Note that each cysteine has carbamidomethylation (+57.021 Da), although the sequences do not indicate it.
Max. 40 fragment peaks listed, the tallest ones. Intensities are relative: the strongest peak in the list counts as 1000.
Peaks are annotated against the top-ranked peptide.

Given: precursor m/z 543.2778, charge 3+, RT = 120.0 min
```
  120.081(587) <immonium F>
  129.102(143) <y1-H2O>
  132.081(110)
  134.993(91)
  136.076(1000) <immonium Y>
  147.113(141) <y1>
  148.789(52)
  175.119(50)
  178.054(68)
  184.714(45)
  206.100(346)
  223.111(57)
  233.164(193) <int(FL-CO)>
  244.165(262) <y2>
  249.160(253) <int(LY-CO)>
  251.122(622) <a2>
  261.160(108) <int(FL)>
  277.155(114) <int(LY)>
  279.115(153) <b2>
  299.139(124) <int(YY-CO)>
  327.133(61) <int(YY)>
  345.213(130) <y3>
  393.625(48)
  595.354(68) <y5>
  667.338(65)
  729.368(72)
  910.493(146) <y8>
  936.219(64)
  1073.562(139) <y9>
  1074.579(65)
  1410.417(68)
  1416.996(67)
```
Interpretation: MFLYYSIDHITPK 99%
Chemical formula: C78H114N16O20S; Mass error: -0.0 ppm; Matched intensity: 77%; Cleavages seen: 7 of 12; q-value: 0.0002; Protein match: Uncharacterized protein (LtaPh_0301400, A0A640KCN9); Measured neutral mass: 1626.812 Da; Stretches of unproven order: M1-F2, L3-Y4, S6-D8, H9-I10

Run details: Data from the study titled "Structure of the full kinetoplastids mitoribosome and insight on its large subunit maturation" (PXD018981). Species listed for the study: Leishmania tarentolae and Trypanosoma cruzi cruzi. enzyme=trypsin. These spectra were measured on Q Exactive.